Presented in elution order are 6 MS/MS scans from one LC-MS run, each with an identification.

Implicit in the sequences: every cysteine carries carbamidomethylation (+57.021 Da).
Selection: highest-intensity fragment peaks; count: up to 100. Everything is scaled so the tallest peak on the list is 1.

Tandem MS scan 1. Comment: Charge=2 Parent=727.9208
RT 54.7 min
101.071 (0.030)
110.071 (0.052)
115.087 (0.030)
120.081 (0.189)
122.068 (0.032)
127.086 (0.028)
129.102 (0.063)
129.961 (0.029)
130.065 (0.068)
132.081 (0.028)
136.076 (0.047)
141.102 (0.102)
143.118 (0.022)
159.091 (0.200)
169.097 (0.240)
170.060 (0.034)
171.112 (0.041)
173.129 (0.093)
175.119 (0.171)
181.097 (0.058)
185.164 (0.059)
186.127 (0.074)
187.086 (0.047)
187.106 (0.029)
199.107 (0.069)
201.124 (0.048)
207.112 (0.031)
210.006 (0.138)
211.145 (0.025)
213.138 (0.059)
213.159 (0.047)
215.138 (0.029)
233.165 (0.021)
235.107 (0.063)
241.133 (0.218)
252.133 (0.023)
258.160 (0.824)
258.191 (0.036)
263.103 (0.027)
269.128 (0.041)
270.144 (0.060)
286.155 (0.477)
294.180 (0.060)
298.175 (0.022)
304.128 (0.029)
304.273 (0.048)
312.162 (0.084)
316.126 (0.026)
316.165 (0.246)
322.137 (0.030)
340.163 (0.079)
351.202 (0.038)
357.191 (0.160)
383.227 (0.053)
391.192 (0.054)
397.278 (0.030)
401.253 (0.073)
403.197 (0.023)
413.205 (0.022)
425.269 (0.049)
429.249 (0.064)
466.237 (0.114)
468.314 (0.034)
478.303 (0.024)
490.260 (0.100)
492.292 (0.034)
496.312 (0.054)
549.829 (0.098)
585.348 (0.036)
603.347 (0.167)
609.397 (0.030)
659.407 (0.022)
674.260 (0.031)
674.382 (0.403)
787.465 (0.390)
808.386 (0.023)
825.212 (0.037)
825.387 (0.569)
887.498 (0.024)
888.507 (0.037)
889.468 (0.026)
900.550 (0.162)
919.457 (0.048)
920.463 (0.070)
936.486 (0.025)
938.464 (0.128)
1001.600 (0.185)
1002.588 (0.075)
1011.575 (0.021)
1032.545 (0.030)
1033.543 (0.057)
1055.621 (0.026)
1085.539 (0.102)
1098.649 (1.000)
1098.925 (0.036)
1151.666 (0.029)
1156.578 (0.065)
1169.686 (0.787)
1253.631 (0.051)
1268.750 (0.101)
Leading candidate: WVAPTLLALVTDR (0.99)
Cleavages seen: 11 of 12 | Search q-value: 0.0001 | Protein match: Clathrin heavy chain (TGGT1_290950, A0A125YSB0)
Annotated peaks: y1 at 175.119, y3 at 391.192, y4 at 490.260, y5 at 603.347, y6 at 674.382, y7 at 787.465, y8 at 900.550, y9 at 1001.600, y10 at 1098.649, y10(2+) at 549.829, y11 at 1169.686, y11(2+) at 585.348, y12 at 1268.750, b2 at 286.155, b3 at 357.191, y9-H2O(2+) at 492.292, y11-H2O at 1151.666, a2 at 258.160, internal-AP-CO at 141.102, internal-VA-CO at 143.118, internal-AP at 169.097, internal-VA at 171.112, internal-PT-H2O at 181.097, internal-LV-CO at 185.164, internal-PT at 199.107, internal-LV at 213.159, internal-TL at 215.138, internal-APT-H2O at 252.133, internal-APT at 270.144, internal-APTL at 383.227, internal-LALV at 397.278, internal-PTLLA at 496.312, internal-PTLLAL at 609.397, W immonium at 159.091
Likely also present: SLPAFLPFDFGSR, charge 2, m/z 727.38; its peaks: b2 at 201.124, b3 at 298.175, y4 at 466.237, y7 at 825.387, y9 at 1085.539, y10 at 1156.578, y11 at 1253.631

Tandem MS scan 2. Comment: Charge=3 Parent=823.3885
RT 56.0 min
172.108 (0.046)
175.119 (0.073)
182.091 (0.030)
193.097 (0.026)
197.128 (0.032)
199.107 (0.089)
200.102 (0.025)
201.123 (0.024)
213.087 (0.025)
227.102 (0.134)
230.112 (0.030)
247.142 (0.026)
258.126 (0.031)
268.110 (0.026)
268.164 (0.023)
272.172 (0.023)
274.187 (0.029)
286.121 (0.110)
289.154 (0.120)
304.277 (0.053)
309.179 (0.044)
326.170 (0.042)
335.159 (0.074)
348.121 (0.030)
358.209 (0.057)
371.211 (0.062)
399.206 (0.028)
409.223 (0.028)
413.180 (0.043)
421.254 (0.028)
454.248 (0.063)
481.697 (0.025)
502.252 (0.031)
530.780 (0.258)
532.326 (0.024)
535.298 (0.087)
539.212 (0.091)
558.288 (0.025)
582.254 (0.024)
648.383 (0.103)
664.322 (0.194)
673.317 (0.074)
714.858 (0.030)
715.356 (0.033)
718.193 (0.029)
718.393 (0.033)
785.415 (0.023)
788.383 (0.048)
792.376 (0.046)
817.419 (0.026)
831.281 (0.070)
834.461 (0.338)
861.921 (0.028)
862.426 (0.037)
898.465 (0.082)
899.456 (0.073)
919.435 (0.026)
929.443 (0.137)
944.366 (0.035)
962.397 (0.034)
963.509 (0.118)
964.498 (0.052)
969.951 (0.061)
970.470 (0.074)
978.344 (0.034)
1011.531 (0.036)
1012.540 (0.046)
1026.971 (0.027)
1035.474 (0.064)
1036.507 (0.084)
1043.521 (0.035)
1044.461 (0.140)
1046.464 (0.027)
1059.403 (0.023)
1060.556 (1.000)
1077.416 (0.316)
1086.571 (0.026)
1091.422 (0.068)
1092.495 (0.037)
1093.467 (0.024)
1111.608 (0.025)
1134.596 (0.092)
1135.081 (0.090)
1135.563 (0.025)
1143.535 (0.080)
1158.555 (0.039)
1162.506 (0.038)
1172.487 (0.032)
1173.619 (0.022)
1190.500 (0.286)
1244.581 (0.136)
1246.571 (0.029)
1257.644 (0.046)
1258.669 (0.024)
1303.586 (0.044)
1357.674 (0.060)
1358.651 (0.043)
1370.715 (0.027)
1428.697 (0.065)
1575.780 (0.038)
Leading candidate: GPMLMTDFFALTVDHQPFNMR (0.99)
Cleavages seen: 15 of 20 | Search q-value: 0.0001 | Protein match: Rhoptry kinase family protein ROP40 (Incomplete catalytic triad) (TGGT1_291960, S7UNX9)
Annotated peaks: y1 at 175.119, y5 at 664.322, y6 at 792.376, y7 at 929.443, y8 at 1044.461, y9 at 1143.535, y10 at 1244.581, y11 at 1357.674, y12 at 1428.697, y12(2+) at 714.858, y13 at 1575.780, y13(2+) at 788.383, y14(2+) at 861.921, y15(2+) at 919.435, y16(2+) at 969.951, y17(2+) at 1035.474, b3 at 286.121, b4 at 399.206, y17-NH3(2+) at 1026.971, b3-H2O at 268.110, b10-H2O at 1093.467, a3 at 258.126, a4 at 371.211, internal-MTD at 348.121, y12(2+)+i at 715.356, y14(2+)+i at 862.426

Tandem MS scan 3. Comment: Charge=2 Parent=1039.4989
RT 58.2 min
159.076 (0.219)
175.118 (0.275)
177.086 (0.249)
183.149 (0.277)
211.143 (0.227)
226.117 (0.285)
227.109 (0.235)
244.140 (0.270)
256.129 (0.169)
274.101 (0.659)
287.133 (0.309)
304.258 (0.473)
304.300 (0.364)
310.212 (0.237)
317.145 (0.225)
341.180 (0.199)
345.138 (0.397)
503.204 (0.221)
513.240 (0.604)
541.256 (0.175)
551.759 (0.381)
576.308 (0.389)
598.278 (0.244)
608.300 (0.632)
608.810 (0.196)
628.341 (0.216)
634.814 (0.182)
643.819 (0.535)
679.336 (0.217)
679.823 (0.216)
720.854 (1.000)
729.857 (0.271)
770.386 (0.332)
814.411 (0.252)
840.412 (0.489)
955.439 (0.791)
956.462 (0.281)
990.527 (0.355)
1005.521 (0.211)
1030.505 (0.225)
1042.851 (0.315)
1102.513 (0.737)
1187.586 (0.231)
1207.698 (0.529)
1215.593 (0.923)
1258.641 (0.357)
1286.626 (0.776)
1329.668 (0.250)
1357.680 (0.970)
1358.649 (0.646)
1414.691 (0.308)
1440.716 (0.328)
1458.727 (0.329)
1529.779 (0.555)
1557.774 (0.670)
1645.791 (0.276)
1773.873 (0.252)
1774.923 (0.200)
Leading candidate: SRPGDVLDDFLAATVSEGASA (0.90)
Cleavages seen: 12 of 20 | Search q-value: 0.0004 | Protein match: Myosin-light-chain kinase (TGGT1_322000, S7UGI6)
Annotated peaks: y2 at 177.086, b2 at 244.140, b5 at 513.240, b8 at 840.412, b9 at 955.439, b10 at 1102.513, b10(2+) at 551.759, b11 at 1215.593, b11(2+) at 608.300, b12 at 1286.626, b12(2+) at 643.819, b13 at 1357.680, b13(2+) at 679.336, b14 at 1458.727, b14(2+) at 729.857, b15 at 1557.774, b17 at 1773.873, y2-H2O at 159.076, y4-H2O at 287.133, y6-H2O at 503.204, b2-NH3 at 227.109, b12-H2O(2+) at 634.814, b14-H2O at 1440.716, b14-H2O(2+) at 720.854, b15-H2O(2+) at 770.386, b16-NH3(2+) at 814.411, a12 at 1258.641, a13 at 1329.668, a15 at 1529.779, prec-H2O(2+) at 1030.505, internal-SEG at 274.101, internal-SEGA at 345.138

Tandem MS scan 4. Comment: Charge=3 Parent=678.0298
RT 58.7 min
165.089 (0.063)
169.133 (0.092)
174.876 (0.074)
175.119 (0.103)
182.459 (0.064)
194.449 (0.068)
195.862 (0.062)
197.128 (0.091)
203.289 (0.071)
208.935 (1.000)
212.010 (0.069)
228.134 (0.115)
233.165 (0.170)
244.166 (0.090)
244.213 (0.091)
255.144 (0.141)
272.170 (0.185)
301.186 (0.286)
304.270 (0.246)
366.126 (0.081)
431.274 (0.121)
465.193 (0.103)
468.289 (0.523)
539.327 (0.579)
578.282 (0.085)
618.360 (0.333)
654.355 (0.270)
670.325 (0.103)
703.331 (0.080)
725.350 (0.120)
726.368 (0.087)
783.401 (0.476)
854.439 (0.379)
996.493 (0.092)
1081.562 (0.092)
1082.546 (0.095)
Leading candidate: IFSYDVILNLAEDAPVPR (0.99)
Cleavages seen: 9 of 17 | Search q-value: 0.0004 | Protein match: DNA topoisomerase I (TGGT1_234360, S7WBG4)
Annotated peaks: y1 at 175.119, y2 at 272.170, y4 at 468.289, y5 at 539.327, y6 at 654.355, y7 at 783.401, y8 at 854.439, y10 at 1081.562, b6 at 725.350, y2-NH3 at 255.144, a2 at 233.165, internal-PV-CO at 169.133, internal-PV at 197.128, internal-LN at 228.134

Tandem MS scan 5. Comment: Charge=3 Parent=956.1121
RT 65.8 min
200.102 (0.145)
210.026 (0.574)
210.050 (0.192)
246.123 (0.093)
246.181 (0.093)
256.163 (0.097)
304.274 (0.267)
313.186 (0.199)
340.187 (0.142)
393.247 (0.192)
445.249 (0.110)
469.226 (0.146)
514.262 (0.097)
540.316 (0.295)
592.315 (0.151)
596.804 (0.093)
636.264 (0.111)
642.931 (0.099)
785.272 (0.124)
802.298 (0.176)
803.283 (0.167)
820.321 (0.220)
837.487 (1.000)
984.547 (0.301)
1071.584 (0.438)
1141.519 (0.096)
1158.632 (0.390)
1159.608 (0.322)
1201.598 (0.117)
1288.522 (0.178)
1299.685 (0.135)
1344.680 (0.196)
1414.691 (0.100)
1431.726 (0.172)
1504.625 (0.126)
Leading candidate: MDGTANETPLEEFSWSSFPSIFFVK (0.90)
Cleavages seen: 11 of 24 | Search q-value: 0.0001 | Protein match: Protein disulfide-isomerase (TGGT1_211680, A0A125YQI9)
Annotated peaks: y2 at 246.181, y3 at 393.247, y4 at 540.316, y7 at 837.487, y8 at 984.547, y9 at 1071.584, y10 at 1158.632, y11 at 1344.680, y12 at 1431.726, b8 at 820.321, b12 at 1288.522, y12-NH3 at 1414.691, b8-H2O at 802.298, b8-NH3 at 803.283, b14-H2O at 1504.625, internal-PLE at 340.187, internal-PLEE at 469.226, internal-PSIFF at 592.315

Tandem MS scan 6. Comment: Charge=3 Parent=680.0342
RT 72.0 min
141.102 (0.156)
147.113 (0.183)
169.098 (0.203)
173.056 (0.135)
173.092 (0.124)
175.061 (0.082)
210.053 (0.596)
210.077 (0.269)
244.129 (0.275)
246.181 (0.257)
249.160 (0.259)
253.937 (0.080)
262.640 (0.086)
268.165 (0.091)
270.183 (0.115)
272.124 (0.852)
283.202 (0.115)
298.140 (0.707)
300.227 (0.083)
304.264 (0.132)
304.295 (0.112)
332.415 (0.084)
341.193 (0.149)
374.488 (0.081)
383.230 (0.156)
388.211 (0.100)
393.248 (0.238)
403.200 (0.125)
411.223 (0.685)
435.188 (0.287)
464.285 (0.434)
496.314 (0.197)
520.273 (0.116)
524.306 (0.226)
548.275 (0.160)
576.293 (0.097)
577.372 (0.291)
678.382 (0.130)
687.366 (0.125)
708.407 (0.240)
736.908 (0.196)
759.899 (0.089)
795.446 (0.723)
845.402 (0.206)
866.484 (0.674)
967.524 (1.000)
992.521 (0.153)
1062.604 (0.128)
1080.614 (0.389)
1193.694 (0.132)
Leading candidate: DGVYLPAELLTASMLAFVK (0.99)
Cleavages seen: 15 of 18 | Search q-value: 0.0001 | Protein match: DnaK family protein (TGGT1_226830, S7UXF0)
Annotated peaks: y1 at 147.113, y2 at 246.181, y3 at 393.248, y4 at 464.285, y5 at 577.372, y6 at 708.407, y7 at 795.446, y8 at 866.484, y9 at 967.524, y10 at 1080.614, y11 at 1193.694, b2 at 173.056, b3 at 272.124, b4 at 435.188, b5 at 548.275, b8 at 845.402, y10-H2O at 1062.604, y14-H2O(2+) at 736.908, a3 at 244.129, a5 at 520.273, internal-PA-CO at 141.102, internal-PA at 169.098, internal-TA at 173.092, internal-PAE at 298.140, internal-ASML at 403.200, internal-LPAE at 411.223, internal-PAELL at 524.306

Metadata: The origin of the sample is Toxoplasma gondii GT1. Recorded for this sample: material: tachyzoites. Digestion was done with trypsin. The instrument in this experiment was Q Exactive.